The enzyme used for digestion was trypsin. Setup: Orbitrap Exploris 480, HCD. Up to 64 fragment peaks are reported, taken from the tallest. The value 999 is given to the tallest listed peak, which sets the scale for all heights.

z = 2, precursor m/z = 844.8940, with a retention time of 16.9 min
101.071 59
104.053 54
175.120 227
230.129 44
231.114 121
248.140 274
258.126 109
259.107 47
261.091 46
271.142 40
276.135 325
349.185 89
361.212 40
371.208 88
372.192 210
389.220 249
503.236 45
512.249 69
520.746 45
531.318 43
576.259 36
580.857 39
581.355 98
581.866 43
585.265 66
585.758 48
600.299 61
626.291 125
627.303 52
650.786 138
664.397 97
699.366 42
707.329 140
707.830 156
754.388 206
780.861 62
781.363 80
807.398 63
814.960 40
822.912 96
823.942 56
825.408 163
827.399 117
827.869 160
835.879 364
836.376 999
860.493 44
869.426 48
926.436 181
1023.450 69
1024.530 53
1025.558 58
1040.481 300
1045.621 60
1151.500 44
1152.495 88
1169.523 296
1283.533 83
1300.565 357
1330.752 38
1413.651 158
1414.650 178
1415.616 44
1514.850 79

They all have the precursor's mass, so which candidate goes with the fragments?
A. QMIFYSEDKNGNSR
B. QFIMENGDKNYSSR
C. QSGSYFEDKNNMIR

The answer is B.

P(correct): 99%
Peak identities: 101.071 -> a1; 104.053 -> imm. M; 175.120 -> y1; 248.140 -> a2; 258.126 -> b2-H2O; 259.107 -> b2-NH3; 261.091 -> internal ME; 276.135 -> b2; 349.185 -> y3; 371.208 -> b3-H2O; 372.192 -> b3-NH3; 389.220 -> b3; 503.236 -> b4-NH3; 512.249 -> y4; 520.746 -> y9++; 576.259 -> y10-H2O++; 585.265 -> y10++; 626.291 -> y5; 650.786 -> y11++; 707.329 -> y12++; 707.830 -> y12++ M+1; 754.388 -> y6; 780.861 -> y13++; 781.363 -> y13++ M+1; 836.376 -> precursor-NH3++; 926.436 -> y8; 1023.450 -> y9-NH3; 1040.481 -> y9; 1152.495 -> y10-NH3; 1169.523 -> y10; 1283.533 -> y11-NH3; 1300.565 -> y11; 1413.651 -> y12; 1414.650 -> y12 M+1